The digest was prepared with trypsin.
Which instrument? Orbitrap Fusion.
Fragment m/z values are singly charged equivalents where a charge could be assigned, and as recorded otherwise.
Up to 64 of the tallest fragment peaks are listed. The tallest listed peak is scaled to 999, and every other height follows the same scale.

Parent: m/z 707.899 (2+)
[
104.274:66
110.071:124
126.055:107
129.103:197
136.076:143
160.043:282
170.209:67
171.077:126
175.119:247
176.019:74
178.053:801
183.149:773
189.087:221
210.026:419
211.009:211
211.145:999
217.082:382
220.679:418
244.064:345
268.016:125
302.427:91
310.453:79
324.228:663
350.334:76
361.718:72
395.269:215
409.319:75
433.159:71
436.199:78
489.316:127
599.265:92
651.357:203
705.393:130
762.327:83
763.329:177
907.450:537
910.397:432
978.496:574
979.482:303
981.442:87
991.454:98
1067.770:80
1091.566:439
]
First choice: IPLIASDTDSVKR, very high
Modified residues: none; Molecular formula: C61H107N17O21; Monoisotopic mass: 1413.7827 Da; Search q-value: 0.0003; Precursor neutral mass: 1413.783 Da; Order not fixed by the main ion series: S6-D7, T8-D9, S10-K12
Peak identities:
[
104.274:66 "unassigned"
110.071:124 "unassigned"
126.055:107 "unassigned"
129.103:197 "unassigned"
136.076:143 "unassigned"
160.043:282 "unassigned"
170.209:67 "unassigned"
171.077:126 "unassigned"
175.119:247 "y1"
176.019:74 "unassigned"
178.053:801 "unassigned"
183.149:773 "a2"
189.087:221 "internal DT-28"
210.026:419 "unassigned"
211.009:211 "unassigned"
211.145:999 "b2"
217.082:382 "internal DT"
220.679:418 "unassigned"
244.064:345 "unassigned"
268.016:125 "unassigned"
302.427:91 "unassigned"
310.453:79 "unassigned"
324.228:663 "b3"
350.334:76 "unassigned"
361.718:72 "unassigned"
395.269:215 "internal PLIA"
409.319:75 "unassigned"
433.159:71 "unassigned"
436.199:78 "unassigned"
489.316:127 "y4"
599.265:92 "unassigned"
651.357:203 "y12(2+)"
705.393:130 "y6"
762.327:83 "unassigned"
763.329:177 "unassigned"
907.450:537 "y8"
910.397:432 "unassigned"
978.496:574 "y9"
979.482:303 "unassigned"
981.442:87 "unassigned"
991.454:98 "unassigned"
1067.770:80 "unassigned"
1091.566:439 "y10"
]